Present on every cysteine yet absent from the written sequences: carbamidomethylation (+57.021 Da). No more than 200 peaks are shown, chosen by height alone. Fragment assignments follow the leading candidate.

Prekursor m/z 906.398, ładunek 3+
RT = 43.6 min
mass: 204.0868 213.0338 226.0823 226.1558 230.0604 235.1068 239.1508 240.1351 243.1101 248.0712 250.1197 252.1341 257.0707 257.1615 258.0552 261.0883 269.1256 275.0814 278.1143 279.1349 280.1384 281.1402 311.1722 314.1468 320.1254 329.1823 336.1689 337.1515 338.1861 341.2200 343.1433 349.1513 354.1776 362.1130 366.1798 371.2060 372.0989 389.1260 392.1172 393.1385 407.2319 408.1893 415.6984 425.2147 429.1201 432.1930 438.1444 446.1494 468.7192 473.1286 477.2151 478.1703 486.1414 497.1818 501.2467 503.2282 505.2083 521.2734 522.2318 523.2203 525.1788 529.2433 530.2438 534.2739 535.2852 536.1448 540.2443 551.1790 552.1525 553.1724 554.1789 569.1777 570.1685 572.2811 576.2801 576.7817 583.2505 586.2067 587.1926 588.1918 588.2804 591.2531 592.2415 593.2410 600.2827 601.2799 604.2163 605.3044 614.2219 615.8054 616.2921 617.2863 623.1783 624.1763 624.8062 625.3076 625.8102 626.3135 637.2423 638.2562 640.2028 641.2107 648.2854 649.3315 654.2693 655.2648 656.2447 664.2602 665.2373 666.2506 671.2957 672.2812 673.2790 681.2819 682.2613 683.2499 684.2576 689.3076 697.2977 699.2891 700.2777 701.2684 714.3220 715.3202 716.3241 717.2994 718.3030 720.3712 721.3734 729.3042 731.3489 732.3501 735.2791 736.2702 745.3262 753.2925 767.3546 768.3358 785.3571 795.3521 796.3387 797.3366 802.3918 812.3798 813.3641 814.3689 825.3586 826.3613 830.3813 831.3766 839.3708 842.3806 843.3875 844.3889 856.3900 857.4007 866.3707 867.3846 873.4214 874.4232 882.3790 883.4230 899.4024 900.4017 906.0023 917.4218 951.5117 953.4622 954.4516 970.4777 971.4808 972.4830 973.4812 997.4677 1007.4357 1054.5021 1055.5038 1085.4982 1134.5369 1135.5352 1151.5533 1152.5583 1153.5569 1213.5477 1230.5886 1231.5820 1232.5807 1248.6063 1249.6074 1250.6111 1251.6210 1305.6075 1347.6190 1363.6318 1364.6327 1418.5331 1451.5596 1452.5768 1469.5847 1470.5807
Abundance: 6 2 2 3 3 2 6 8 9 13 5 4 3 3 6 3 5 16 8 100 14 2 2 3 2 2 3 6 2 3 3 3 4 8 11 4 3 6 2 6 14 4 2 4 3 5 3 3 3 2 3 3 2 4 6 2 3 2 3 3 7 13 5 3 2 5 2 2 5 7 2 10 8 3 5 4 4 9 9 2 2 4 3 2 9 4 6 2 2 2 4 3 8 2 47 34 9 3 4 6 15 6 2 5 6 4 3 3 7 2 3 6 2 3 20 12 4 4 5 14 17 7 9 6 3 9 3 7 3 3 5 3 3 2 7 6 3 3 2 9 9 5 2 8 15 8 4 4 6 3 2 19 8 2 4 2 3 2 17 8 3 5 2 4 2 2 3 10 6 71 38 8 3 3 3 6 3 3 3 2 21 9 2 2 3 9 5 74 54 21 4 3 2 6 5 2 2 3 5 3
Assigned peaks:
226.1558 int. KP
230.0604 int. SC-H2O
235.1068 int. YA
243.1101 int. NQ
248.0712 int. SC
250.1197 int. NY-CO
252.1341 int. PPG
257.0707 b2-H2O
257.1615 int. QK
258.0552 b2-NH3
269.1256 int. PGN
275.0814 b2
278.1143 int. NY
279.1349 y2
280.1384 y2 isotope
281.1402 y2 2nd isotope
314.1468 int. ANQ
329.1823 int. GGTI
362.1130 int. SCN
366.1798 int. PPGN
371.2060 int. NQK
372.0989 b3-NH3
389.1260 b3
407.2319 y3
429.1201 b4-NH3
432.1930 int. PGNY
438.1444 int. CNY
446.1494 b4
486.1414 b5-NH3
503.2282 int. PGNYA
525.1788 int. SCNY
529.2433 int. PPGNY
530.2438 int. PPGNY isotope
535.2852 y4
553.1724 int. CNYD
554.1789 int. CNYD isotope
576.2801 y10++
576.7817 y10++ isotope
586.2067 b6-H2O
587.1926 b6-NH3
588.1918 b6-NH3 isotope
600.2827 int. PPGNYA
604.2163 b6
616.2921 y11-NH3++
624.8062 y11++
625.3076 y11++ isotope
625.8102 y11++ 2nd isotope
626.3135 y11++ 3rd isotope
649.3315 y5
689.3076 a7
699.2891 b7-H2O
700.2777 b7-NH3
717.2994 b7
718.3030 b7 isotope
720.3712 y6
721.3734 y6 isotope
802.3918 a8
812.3798 b8-H2O
813.3641 b8-NH3
814.3689 b8-NH3 isotope
830.3813 b8
899.4024 b9-H2O
900.4017 parent-H2O+++
917.4218 b9
997.4677 y8
1054.5021 y9
1055.5038 y9 isotope
1134.5369 y10-NH3
1135.5352 y10-NH3 isotope
1151.5533 y10
1152.5583 y10 isotope
1153.5569 y10 2nd isotope
1213.5477 y22-NH3++
1231.5820 y11-NH3
1232.5807 y11-NH3 isotope
1248.6063 y11
1249.6074 y11 isotope
1250.6111 y11 2nd isotope
1251.6210 y11 3rd isotope
1363.6318 y12
1364.6327 y12 isotope
1451.5596 b13-H2O
1469.5847 b13
1470.5807 b13 isotope
Rank 1: CNNGGTIISCNYDPPGNYANQKPY
Probability correct: 99%
Modifications: only the fixed ones
Molecular formula: C115H169N33O40S2
Calculated mass: 2716.1646 Da
Intensity explained: 56%
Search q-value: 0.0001
Protein match: Pathogenesis-related protein 1 (PRB1, Q9ZNS4)
Protein positions: 138-161
Measured neutral mass: 2716.172 Da
Order not shown by the fragments: C1-N2, G5-T6, C10-Y12, N17-Y18, P23-Y24
Apparently also in the isolation window: ANYNYAANTCNGVCGHYTQVVWR [z=3] - b3 349.1513, b6 697.2977, b7 768.3358, b8 882.3790, y7 951.5117

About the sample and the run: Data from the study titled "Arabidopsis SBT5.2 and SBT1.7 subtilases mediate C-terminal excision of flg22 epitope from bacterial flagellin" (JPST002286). Sample conditions: organism: Arabidopsis thaliana; strain: Columbia; material: submerged culture medium; genotype: wild type; medium: B5 liquid medium with 1% sucrose; extract: Lys-C/trypsin digest. Digestion was done with trypsin. For these measurements the instrument was Q Exactive and fragmentation was done by HCD.